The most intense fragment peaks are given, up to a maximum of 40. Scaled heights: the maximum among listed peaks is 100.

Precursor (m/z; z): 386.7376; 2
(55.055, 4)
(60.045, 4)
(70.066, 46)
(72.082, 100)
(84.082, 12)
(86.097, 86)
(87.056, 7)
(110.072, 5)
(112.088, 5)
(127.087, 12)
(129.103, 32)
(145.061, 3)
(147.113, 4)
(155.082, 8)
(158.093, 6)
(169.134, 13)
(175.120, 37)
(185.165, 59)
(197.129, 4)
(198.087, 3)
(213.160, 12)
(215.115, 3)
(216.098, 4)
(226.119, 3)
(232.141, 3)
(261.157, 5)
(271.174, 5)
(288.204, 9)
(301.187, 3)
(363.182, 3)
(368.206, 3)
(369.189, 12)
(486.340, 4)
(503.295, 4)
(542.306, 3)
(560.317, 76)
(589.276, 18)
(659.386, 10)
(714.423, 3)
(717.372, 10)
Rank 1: LVGSAIGR
Confidence: firm, 98%
PTMs: none | Formula: C33H61N11O10 | Theoretical neutral mass: 771.4603 Da | Explained intensity: 65% | From protein: Phosphate-specific transport system accessory protein PhoU (SRIMR7_16395, A0ABY3Z0C0) | Taxon: Streptomyces rimosus
Fragment ions: [(60.045, "Imm-S"), (72.082, "Imm-V"), (86.097, "Imm-L/I"), (112.088, "Imm-R-NH3"), (145.061, "internal GS"), (158.093, "y1-NH3"), (175.120, "y1"), (185.165, "a2"), (198.087, "internal GSA-H2O"), (213.160, "b2"), (215.115, "y2-NH3"), (216.098, "internal GSA"), (232.141, "y2"), (503.295, "y5"), (542.306, "y6-H2O"), (560.317, "y6"), (659.386, "y7")]

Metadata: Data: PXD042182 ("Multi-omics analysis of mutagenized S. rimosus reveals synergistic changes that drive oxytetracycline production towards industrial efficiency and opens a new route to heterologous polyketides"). Source species: Streptomyces rimosus subsp. rimosus. Conditions of this sample: material: cells. enzyme=trypsin. Mass spectrometer used: Q Exactive HF. Multiply charged fragments may be listed at their singly charged m/z, since the data were charge-deconvoluted.